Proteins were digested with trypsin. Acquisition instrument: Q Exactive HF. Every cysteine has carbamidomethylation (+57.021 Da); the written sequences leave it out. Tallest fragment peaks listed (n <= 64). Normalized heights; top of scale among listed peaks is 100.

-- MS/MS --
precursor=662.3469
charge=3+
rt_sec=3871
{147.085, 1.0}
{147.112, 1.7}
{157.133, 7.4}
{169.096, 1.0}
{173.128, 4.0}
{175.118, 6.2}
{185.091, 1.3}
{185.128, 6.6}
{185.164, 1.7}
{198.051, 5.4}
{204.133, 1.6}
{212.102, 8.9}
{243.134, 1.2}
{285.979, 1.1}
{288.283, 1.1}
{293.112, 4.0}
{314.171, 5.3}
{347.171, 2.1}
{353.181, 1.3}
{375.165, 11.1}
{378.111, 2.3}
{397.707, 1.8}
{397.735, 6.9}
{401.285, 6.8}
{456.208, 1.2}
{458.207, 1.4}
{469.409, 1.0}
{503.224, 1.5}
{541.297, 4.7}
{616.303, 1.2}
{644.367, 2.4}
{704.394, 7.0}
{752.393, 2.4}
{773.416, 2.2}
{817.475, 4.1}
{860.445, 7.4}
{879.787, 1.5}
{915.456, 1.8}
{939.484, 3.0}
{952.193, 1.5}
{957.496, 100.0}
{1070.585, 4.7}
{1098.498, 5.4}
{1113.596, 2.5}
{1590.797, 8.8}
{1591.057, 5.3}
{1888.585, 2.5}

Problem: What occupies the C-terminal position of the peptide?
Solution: Arginine, i.e. R.

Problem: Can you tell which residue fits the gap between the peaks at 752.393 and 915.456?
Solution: Gap of 163.063 observed, consistent with residue mass 163.063 for tyrosine (Y).

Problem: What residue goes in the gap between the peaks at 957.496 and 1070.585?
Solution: Measured gap 113.089 versus residue mass 113.084: a match to leucine or isoleucine (L/I).

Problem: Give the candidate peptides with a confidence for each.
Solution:
- ALEVGAPNYIPSEQDILR [almost certain, 99%]

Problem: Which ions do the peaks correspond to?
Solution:
y1: 175.118
y3: 401.285
y5: 644.367
y6: 773.416
y7: 860.445
y8: 957.496
y9: 1070.585
b2: 185.128
b3: 314.171
b6: 541.297
b8: 752.393
b9: 915.456
y8-H2O: 939.484
a2: 157.133
int(AP): 169.096
int(PS): 185.091
int(PN): 212.102
int(LE): 243.134
int(PNY): 375.165

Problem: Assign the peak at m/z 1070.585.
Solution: The peak at m/z 1070.585 comes from y9, that is, the last 9 residues (IPSEQDILR), charge 1+.

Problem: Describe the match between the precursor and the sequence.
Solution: Error -3.9 ppm vs. calculated m/z 662.3495.

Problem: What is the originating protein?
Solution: Guanine nucleotide-binding protein G(s) subunit alpha (P30669), residues 166 to 183; number of other genes with the same peptide: 2.

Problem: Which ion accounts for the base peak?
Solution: The peak at m/z 957.496 belongs to y8, i.e. the last 8 residues (PSEQDILR), charge 1+.